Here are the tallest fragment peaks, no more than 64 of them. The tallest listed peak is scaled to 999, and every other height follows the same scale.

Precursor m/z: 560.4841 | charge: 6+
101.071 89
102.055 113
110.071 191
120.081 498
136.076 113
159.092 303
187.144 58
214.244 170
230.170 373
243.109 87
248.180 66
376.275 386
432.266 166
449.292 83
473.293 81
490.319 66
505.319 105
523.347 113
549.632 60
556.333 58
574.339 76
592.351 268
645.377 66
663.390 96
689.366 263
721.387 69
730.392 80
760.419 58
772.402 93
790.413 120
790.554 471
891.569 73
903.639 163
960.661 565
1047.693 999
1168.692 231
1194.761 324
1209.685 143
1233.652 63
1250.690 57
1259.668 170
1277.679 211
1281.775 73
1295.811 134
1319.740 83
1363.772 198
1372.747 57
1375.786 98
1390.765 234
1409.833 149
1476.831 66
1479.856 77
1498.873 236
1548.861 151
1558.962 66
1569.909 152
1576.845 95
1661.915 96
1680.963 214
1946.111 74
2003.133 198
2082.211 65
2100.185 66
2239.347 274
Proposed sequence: [+229.1629]-TTQETIDK[+229.1629]TANQASDTFSGIGK[+229.1629]K[+229.1629], very high
Modifications: a TMT 6/10/11-plex tag on the N-terminus, a TMT 6/10/11-plex tag on K8, a TMT 6/10/11-plex tag on K22 and a TMT 6/10/11-plex tag on K23
Calculated monoisotopic mass: 3356.8599 Da
Mass error: +0.3 ppm
Intensity explained: 53%
Backbone bonds with an ion: 13 of 22
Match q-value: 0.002
Protein: Adipogenesis regulatory factor (ADIRF, Q15847)
Residues: 49-71
Protein's organism: Homo sapiens
Observed mass: 3356.861 Da
Stretches of unproven order: T1-T2, Q3-E4, I6-K8, A10-N11, Q12-D15, G21-K22
Assigned peaks:
imm. Q	101.071
imm. E	102.055
imm. F	120.081
intact tag	230.170
int. NQ	243.109
y1+	376.275
b2+	432.266
int. DK[+229.1629]	473.293
int. DK[+229.1629]T-H2O	556.333
int. DK[+229.1629]T	574.339
int. DK[+229.1629]TA	645.377
b4+	689.366
b5-H2O+	772.402
b5+	790.413
y3+	790.554
y4+	903.639
y5+	960.661
y6+	1047.693
y7+	1194.761
y8+	1295.811
b8+	1375.786
y20-H2O++	1390.765
b9+	1476.831
y10-H2O+	1479.856
b11+	1661.915

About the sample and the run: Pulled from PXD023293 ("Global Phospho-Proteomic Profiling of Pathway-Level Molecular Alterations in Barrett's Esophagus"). Derived from Homo sapiens. Peptides were generated by digestion with trypsin. The experiment used Q Exactive HF-X as its mass spectrometer. Note that fragments of known charge are reported as if singly charged.